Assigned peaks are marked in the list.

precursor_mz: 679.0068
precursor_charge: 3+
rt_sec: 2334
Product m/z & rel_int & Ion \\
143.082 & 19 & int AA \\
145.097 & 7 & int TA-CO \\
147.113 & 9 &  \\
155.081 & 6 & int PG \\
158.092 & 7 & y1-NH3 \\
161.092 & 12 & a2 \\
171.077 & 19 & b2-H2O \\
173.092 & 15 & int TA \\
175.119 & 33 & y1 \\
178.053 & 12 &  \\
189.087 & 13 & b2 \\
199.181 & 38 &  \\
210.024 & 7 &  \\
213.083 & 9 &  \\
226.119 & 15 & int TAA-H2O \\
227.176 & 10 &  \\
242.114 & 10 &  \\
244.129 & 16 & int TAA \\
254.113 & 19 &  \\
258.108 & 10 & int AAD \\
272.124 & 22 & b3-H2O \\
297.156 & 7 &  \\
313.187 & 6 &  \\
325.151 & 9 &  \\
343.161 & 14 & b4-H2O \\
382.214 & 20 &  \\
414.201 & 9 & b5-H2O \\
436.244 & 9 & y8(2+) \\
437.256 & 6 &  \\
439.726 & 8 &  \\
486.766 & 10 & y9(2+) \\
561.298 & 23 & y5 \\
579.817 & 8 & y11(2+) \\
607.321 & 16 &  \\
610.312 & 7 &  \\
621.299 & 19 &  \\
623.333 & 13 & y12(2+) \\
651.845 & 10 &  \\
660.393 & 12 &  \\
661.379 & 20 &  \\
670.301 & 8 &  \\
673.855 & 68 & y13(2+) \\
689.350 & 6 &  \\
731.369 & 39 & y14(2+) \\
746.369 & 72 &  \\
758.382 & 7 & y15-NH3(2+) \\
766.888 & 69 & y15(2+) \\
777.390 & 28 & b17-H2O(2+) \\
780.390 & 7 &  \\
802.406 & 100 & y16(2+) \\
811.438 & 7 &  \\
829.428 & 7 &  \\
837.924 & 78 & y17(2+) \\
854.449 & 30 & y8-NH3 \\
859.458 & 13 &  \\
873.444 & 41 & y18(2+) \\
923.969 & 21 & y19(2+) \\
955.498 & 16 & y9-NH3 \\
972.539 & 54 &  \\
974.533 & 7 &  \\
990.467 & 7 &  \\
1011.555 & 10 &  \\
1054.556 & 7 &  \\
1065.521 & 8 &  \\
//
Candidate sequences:
  TSTAAAADTSSVTPGRPSTTR, 0.99
PTMs: none
Calculated mass: 2033.9978 Da
Share of listed intensity explained: 62%
Bond coverage: 13 of 20
Protein match: Probable conserved transmembrane protein (MSMEG_0068, A0QNJ8)
Position in protein: 2-22
Stretches of unproven order: T1-S2, S11-V12, P14-R16, P17-T20

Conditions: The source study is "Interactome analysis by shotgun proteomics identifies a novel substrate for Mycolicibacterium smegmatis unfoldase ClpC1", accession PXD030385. The sample comes from Mycolicibacterium smegmatis MC2 155. The sample: strain: MC2155; treatment: anti-FLAG co-immunoprecipitation. Enzyme: trypsin. The instrument used was Q Exactive.